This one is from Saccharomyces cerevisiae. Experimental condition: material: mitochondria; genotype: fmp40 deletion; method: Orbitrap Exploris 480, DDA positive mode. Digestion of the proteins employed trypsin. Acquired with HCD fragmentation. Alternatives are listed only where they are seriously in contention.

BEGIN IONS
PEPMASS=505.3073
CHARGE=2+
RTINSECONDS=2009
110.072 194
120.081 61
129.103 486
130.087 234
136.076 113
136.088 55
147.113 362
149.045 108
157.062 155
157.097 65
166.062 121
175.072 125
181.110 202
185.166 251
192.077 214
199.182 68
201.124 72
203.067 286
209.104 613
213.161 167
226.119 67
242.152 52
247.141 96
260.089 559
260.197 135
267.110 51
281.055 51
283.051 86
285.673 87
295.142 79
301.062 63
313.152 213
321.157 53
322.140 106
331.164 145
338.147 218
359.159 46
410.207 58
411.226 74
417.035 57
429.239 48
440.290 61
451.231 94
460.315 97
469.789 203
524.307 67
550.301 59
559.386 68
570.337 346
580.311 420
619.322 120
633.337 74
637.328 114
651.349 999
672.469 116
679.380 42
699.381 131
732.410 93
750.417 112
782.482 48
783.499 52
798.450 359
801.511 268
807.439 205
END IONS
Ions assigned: y1 +K (147.113) | y2 +L (260.197) | y4 +SL (460.315) | y5 +V (559.386) | y6 +I (672.469) | y7 +E (801.511) | y8(2+) +H (469.789) | b2 +AH (209.104) | b3 +E (338.147) | b4 +I (451.231) | b4(2+) (226.119) | b5 +V (550.301) | b6 +S (637.328) | b7 +L (750.417) | y1-18 (129.103) | y1-17 (130.087) | y7-18 (783.499) | b6-18 (619.322) | b7-18 (732.410) | a2 (181.110) | int. EIVS (429.239) | H immonium (110.072)
Sequence: AHEIVSLLK
P(correct): 99%
Monoisotopic mass: 1008.5968 Da | Intensity explained: 38% | Bond coverage: 8 of 8 | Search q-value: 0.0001 | Species: Saccharomyces cerevisiae | Neutral mass: 1008.600 Da